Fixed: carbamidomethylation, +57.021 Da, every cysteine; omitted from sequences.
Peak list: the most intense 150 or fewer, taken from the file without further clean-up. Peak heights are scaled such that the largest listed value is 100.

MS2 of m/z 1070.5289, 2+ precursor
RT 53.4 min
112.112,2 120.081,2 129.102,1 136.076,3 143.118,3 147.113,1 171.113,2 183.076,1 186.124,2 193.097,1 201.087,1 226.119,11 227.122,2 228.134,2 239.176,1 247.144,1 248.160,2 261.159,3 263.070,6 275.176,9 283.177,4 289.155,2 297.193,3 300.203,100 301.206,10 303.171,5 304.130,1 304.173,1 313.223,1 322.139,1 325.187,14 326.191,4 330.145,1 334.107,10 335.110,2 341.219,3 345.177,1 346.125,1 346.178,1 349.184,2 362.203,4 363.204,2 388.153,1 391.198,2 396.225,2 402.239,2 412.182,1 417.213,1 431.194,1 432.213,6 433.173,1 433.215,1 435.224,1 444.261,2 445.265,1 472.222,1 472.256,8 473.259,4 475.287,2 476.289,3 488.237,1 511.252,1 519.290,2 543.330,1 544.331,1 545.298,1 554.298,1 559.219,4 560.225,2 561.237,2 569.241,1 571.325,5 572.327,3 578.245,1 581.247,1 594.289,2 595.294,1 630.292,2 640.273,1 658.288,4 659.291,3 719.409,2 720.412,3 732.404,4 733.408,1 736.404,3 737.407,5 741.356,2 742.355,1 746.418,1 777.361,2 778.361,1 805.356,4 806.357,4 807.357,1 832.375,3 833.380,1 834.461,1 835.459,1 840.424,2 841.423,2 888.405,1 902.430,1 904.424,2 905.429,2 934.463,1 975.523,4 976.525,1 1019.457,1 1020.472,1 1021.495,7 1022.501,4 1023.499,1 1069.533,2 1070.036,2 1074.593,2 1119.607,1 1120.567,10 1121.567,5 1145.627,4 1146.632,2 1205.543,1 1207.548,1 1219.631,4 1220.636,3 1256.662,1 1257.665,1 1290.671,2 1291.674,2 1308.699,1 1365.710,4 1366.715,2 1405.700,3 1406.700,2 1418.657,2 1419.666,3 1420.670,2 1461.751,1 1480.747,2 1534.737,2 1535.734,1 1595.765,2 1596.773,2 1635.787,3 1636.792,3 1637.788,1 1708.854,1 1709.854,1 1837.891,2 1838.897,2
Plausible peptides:
- [Delta:H(2)C(2)]-YIEIDDGYAVTQNIAVSSR	40%
- another sequence or form	60%
Precursor neutral mass: 2139.043 Da
Labelled peaks: [(136.076, "immonium Y"), (275.176, "a2"), (303.171, "b2"), (304.173, "b2 13C"), (349.184, "y3"), (432.213, "b3"), (433.215, "b3 13C"), (519.290, "y5"), (545.298, "b4"), (746.418, "y7"), (832.375, "b7"), (833.380, "b7 13C"), (975.523, "y9"), (976.525, "y9 13C"), (1074.593, "y10"), (1145.627, "y11"), (1146.632, "y11 13C"), (1290.671, "y12-H2O"), (1291.674, "y12-H2O 13C"), (1308.699, "y12"), (1365.710, "y13"), (1366.715, "y13 13C"), (1480.747, "y14"), (1595.765, "y15"), (1596.773, "y15 13C"), (1708.854, "y16"), (1709.854, "y16 13C"), (1837.891, "y17"), (1838.897, "y17 13C")]

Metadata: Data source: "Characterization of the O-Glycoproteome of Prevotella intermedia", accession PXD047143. The sample comes from Prevotella intermedia ATCC 25611 = DSM 20706. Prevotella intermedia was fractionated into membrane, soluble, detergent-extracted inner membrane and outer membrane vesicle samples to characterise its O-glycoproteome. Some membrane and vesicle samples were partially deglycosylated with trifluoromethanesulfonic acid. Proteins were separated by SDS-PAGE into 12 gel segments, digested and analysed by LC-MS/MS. Conditions of this sample: strain: ATCC 25611. Digestion of the proteins employed trypsin. Instrument of acquisition: Orbitrap Fusion Lumos.